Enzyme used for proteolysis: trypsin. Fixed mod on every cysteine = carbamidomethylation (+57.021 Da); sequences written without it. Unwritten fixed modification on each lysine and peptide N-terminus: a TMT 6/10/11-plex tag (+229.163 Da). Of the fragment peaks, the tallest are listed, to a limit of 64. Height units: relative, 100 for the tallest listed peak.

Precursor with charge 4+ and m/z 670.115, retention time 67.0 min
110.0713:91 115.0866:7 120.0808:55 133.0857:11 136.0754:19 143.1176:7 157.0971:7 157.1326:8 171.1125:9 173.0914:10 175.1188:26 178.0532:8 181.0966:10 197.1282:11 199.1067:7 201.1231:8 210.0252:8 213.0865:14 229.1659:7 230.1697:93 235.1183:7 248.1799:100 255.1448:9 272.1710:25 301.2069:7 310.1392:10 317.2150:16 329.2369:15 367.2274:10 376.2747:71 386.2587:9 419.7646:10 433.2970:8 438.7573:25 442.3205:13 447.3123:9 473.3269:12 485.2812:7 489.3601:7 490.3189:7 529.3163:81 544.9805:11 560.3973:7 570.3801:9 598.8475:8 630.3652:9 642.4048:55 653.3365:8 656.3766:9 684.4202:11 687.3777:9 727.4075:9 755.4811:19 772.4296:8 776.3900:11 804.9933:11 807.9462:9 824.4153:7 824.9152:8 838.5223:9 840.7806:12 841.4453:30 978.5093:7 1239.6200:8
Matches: {"GLETPLRPPVHEMDNETRK": "90%"}
Calculated mass: 2676.4423 Da; Explained intensity: 33%; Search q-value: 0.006; Measured neutral mass: 2676.431 Da
Explained peaks:
cleaved tag	230.1697
immonium H	110.0713
b3	529.3163
y1	376.2747
y5 2+	438.7573
y3 2+	317.2150
b4	630.3652